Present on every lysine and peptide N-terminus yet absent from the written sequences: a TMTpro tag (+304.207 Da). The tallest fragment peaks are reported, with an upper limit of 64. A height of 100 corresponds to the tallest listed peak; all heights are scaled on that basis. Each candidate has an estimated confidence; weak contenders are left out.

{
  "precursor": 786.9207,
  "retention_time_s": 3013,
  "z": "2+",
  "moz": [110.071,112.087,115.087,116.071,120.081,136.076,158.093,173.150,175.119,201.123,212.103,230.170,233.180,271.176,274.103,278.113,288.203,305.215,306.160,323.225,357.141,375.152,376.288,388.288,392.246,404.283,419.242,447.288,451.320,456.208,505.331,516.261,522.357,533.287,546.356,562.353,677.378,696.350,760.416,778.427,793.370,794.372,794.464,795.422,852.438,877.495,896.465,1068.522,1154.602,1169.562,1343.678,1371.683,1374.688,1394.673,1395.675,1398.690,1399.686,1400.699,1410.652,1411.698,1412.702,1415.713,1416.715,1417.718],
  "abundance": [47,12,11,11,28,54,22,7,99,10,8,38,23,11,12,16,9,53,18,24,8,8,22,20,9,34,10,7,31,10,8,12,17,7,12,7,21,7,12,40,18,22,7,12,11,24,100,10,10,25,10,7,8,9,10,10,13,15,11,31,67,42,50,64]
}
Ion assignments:
* 112.087 = immonium R-NH3
* 136.076 = immonium Y
* 158.093 = y1-NH3
* 175.119 = y1
* 271.176 = y2-NH3
* 274.103 = int TGD
* 288.203 = y2
* 305.215 = cleaved tag
* 375.152 = int TGDT
* 376.288 = a1
* 404.283 = b1
* 419.242 = y3
* 505.331 = b2
* 516.261 = y4-NH3
* 533.287 = y4
* 562.353 = b3
* 677.378 = b4
* 696.350 = y5
* 760.416 = b5-H2O
* 778.427 = b5
* 795.422 = y6
* 877.495 = b6
* 896.465 = y7
* 1068.522 = y9
* 1154.602 = b8
* 1169.562 = y10
Ranked matches:
1. VTGDTVYNMLR, probability 0.99
Modifications: only the fixed ones
Matched intensity: 46%
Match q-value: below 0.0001
Protein: Spliceosome-associated protein CWC27 homolog (CWC27, Q6UX04)
Species: Homo sapiens
Neutral mass: 1571.827 Da
Order not fixed by the main ion series: none

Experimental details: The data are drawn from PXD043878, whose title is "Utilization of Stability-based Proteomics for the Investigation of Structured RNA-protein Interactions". Taxon: Homo sapiens. Recorded for this sample: strain: LNCaP; material: nuclear lysate. Proteins were subjected to digestion with trypsin. The fragmentation method was HCD, and the measurements were made on Orbitrap Exploris 480.